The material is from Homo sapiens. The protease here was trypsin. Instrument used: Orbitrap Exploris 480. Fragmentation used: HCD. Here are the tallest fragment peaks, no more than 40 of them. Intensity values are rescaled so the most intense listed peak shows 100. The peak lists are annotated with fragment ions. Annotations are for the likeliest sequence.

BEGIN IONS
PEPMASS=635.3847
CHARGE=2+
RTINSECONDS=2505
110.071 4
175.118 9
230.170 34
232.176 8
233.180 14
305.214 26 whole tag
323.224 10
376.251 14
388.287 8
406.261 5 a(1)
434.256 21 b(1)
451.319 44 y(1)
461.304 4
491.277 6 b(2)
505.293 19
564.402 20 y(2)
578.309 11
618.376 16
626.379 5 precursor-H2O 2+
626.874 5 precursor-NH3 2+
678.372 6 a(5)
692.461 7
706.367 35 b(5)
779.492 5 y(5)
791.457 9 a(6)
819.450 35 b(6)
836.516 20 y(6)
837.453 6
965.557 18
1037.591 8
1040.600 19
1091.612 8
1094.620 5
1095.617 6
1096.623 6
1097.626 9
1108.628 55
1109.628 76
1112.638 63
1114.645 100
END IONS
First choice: (tmtpro)-Q(deam)GASGIK(tmtpro)
Certainty: likely
Close rivals: (tmtpro)-Q(deam)GSAGIK(tmtpro) (long shot)
The peaks leave doubt about the order of one residue pair.
Neutral mass: 1268.755 Da